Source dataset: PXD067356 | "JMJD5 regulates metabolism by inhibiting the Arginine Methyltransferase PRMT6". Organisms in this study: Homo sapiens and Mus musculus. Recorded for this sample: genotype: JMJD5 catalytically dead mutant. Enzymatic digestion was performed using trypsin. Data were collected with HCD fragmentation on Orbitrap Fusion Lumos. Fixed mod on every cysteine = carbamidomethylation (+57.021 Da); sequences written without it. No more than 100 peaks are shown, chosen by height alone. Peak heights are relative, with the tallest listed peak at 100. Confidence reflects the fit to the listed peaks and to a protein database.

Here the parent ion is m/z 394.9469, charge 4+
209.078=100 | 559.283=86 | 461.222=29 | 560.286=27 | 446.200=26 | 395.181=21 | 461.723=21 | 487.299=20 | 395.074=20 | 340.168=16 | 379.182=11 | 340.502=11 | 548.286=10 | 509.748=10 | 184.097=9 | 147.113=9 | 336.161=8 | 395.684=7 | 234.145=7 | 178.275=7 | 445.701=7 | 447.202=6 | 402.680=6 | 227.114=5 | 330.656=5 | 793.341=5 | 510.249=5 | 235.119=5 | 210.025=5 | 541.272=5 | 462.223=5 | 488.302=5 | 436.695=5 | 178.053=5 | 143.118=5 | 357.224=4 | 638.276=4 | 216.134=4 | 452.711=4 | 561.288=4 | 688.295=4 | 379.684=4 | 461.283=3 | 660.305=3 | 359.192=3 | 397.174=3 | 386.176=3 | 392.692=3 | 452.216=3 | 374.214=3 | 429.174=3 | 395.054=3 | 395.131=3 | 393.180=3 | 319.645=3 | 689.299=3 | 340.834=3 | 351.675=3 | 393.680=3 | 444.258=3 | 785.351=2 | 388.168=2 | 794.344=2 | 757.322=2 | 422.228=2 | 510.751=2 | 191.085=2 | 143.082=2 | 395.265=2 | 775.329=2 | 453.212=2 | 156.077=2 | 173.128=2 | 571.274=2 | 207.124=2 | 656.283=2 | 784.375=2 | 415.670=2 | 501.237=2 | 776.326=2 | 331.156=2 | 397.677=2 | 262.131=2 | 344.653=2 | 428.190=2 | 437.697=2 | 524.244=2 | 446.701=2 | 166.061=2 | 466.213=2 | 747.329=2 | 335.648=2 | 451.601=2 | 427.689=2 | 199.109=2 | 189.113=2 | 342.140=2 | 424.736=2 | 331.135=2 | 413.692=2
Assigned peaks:
m/z 147.11: y1
m/z 173.13: a2
m/z 216.13: y2-H2O
m/z 234.15: y2
m/z 262.13: y6³⁺
m/z 340.17: y8³⁺
m/z 340.50: y8³⁺ isotope
m/z 340.83: y8³⁺ 2nd isotope
m/z 357.22: b3
m/z 392.69: y6²⁺
m/z 444.26: b4
m/z 446.20: int SRSD
m/z 447.20: int SRSD isotope
m/z 452.22: y7-H2O²⁺
m/z 452.71: y7-NH3²⁺
m/z 453.21: y7-NH3²⁺ isotope
m/z 461.22: y7²⁺
m/z 461.72: y7²⁺ isotope
m/z 462.22: y7²⁺ 2nd isotope
m/z 501.24: y8-NH3²⁺
m/z 509.75: y8²⁺
m/z 510.25: y8²⁺ isotope
m/z 510.75: y8²⁺ 2nd isotope
m/z 541.27: b5-H2O
m/z 559.28: b5
m/z 560.29: b5 isotope
m/z 561.29: b5 2nd isotope
m/z 784.38: y6
m/z 785.35: int PHRCSF
Likeliest peptide: LSRSDPHRCSFSK, 99%
PTMs: only the fixed ones
Elemental formula: C65H105N23O21S
Mass error: +0.6 ppm
Explained intensity: 44%
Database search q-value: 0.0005